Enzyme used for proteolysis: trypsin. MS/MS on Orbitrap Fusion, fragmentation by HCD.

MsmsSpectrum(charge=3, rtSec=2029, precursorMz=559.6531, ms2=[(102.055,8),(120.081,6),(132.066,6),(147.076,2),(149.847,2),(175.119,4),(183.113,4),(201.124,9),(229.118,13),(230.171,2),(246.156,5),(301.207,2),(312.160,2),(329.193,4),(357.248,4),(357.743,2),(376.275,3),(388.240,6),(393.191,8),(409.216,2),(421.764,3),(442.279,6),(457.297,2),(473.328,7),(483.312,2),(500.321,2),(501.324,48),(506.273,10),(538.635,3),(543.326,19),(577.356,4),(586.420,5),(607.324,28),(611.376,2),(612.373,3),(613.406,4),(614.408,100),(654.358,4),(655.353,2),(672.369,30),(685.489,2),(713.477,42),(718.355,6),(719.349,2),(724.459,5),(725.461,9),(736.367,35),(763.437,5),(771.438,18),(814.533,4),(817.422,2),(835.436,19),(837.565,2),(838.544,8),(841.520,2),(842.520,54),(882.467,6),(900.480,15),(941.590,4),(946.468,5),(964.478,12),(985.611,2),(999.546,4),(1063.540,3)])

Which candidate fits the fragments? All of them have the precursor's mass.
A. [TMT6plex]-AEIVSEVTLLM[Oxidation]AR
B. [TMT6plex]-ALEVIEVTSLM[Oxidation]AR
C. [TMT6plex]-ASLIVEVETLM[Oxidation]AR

Which one? C, [TMT6plex]-ASLIVEVETLM[Oxidation]AR. Matching the b and y ions to the spectrum gives 6 for A, 6 for B and 16 for C.

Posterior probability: 99%
Fragment assignments:
* 614.408 = b4
* 842.520 = b6
* 501.324 = b3
* 713.477 = b5
* 736.367 = y6
* 672.369 = y6-CH4SO
* 607.324 = y5
* 543.326 = y5-CH4SO
* 835.436 = y7
* 771.438 = y7-CH4SO
* 900.480 = y8-CH4SO
* 229.118 = internal VE
* 964.478 = y8
* 506.273 = y4
* 201.124 = internal SL
* 393.191 = y3
* 102.055 = imm. E
* 473.328 = a3
* 388.240 = b2
* 442.279 = y4-CH4SO
* 718.355 = y6-H2O
* 946.468 = y8-H2O
* 246.156 = y2
* 175.119 = y1
* 999.546 = y9-CH4SO
* 941.590 = b7
* 329.193 = y3-CH4SO
* 183.113 = internal SL-H2O
* 1063.540 = y9
* 817.422 = y7-H2O
* 301.207 = b1
* 483.312 = b3-H2O
* 230.171 = whole tag
* 409.216 = y7-H2O²⁺